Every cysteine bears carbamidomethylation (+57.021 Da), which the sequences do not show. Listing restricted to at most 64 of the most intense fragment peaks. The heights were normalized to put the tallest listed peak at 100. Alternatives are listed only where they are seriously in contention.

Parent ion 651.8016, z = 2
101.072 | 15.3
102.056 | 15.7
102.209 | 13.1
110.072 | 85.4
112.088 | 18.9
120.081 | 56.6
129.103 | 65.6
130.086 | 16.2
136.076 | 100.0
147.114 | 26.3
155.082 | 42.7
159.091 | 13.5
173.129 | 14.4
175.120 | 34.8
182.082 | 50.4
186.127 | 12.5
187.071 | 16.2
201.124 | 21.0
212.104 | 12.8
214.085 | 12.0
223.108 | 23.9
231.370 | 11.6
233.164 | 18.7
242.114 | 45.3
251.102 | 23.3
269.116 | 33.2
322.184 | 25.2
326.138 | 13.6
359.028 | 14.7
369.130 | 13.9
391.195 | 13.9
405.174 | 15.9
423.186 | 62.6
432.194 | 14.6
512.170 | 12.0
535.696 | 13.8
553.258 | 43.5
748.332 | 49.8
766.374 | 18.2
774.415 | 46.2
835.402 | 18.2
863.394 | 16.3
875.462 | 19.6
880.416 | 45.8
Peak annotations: Imm-H (110.07) | Imm-Y (136.08) | internal PG (155.08) | y1 (182.08) | internal NP (212.10) | internal PGS (242.11) | y2-18 (251.10) | y2 (269.12) | b3 (322.18) | y3 (326.14) | y4-18 (405.17) | y4 (423.19) | b8-17(2+) (432.19) | b5 (553.26) | b7 (766.37) | b8-17 (863.39) | b8 (880.42)
Assignment: LAHCAVNNPGSY (very strong, 99%)
Formula: C55H83N17O18S
Monoisotopic mass: 1301.5823 Da
Precursor error: +4.9 ppm
Explained intensity: 52%
Bond coverage: 7 of 11
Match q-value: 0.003
Source protein: Rhoptry kinase family protein ROP11 (Incomplete catalytic triad) (BN1205_068600, B9Q8A9)
Location: 409-420
Species: Toxoplasma gondii
Neutral mass: 1301.589 Da
Cleavage: one end was not made by the enzyme

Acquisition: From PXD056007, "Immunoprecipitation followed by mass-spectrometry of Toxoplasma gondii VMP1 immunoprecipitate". The sample derives from Toxoplasma gondii RH. Conditions of this sample: strain: RH TIR1; material: tachyzoites grown in human foreskin fibroblasts; genotype: parental (RHTIR1); treatment: no auxin (IAA); time: 48 h post-infection; extract: anti-HA immunoprecipitate. Enzyme used for proteolysis: trypsin. Instrument: Q Exactive HF, HCD.